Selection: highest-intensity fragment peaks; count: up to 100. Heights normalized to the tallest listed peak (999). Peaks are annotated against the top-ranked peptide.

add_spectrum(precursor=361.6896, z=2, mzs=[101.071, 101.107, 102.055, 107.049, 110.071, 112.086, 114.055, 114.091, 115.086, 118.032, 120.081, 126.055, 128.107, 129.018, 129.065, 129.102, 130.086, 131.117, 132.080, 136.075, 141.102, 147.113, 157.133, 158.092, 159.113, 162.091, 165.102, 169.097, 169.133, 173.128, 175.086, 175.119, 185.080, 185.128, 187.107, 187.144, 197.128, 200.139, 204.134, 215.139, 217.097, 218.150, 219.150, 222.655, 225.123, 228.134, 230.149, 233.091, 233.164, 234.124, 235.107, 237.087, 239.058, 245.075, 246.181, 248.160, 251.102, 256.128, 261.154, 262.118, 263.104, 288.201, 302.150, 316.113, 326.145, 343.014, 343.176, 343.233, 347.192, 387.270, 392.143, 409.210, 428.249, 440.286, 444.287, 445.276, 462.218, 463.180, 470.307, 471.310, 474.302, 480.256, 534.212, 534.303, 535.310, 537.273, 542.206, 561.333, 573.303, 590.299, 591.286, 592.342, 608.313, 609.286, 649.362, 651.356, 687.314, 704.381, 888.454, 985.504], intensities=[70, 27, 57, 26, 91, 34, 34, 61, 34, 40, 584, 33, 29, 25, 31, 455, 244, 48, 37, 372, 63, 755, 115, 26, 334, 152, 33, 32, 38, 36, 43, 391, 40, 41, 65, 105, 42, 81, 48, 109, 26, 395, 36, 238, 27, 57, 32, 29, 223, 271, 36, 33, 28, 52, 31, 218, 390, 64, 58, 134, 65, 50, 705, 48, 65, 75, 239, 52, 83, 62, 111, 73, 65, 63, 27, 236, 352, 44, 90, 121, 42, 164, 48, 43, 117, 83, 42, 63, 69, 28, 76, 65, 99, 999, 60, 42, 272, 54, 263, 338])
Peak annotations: none made
Possible sequences: none found
Neutral mass: 721.365 Da

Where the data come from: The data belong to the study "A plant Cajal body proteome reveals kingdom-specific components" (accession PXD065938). Species: Nicotiana benthamiana. Experimental condition: material: leaf nuclear fractions and isolated Cajal bodies; extract: fluorescence-activated sorted nuclei and particles, crosslink reversed; method: label-free, Orbitrap Exploris 480, top20 HCD; pooled peak list. The protein sample was treated with trypsin for digestion. Where isotope peaks gave a fragment's charge, it was converted to its singly charged m/z.